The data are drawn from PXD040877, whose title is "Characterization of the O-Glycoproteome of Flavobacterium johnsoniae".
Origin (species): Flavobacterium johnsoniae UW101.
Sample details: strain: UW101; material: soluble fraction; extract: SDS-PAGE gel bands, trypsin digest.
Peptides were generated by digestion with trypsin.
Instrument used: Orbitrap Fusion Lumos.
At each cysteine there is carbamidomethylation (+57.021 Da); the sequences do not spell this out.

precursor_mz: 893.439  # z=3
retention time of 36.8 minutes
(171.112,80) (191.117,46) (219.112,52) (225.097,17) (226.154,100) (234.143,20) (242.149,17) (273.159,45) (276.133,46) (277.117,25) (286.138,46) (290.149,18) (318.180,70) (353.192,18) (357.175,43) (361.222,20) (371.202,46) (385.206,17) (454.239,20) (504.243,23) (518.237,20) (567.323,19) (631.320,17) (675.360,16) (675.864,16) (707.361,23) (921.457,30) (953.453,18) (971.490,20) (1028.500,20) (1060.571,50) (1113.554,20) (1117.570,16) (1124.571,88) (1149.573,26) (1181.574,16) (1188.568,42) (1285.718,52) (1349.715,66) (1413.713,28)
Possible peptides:
  VAFAGLDVFESEPKPEM[Oxidation]AILM[Oxidation]HSK (0.90)
Modifications: oxidation on M17 and oxidation on M21
Formula: C120H188N28O37S2
Explained intensity: 60%
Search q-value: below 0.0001
Source protein: D-isomer specific 2-hydroxyacid dehydrogenase, NAD-binding (Fjoh_2461, A5FH27)
Species: Flavobacterium johnsoniae
Order not shown by the fragments: V1-A2, A4-V8, F9-E12, P13-K14, P15-I19, S23-K24
Matched peaks:
- b2, 171.112
- y2, 234.143
- int(AGL), 242.149
- int(FAG), 276.133
- int(GLD), 286.138
- int(AFA), 290.149
- b3, 318.180
- y3-H2O, 353.192
- int(AGLD), 357.175
- y3, 371.202
- int(GLDV), 385.206
- y4-CH4SO, 454.239
- y4, 518.237
- y5-CH4SO, 567.323
- y5, 631.320
- y12-CH4SO^2, 675.360
- y12-CH4SO^2 13C, 675.864
- y12^2, 707.361
- y16-CH4SO^2, 921.457
- y16^2, 953.453
- y10-CH4SO, 1124.571
- y10, 1188.568
- y12-CH4SO, 1349.715
- y12, 1413.713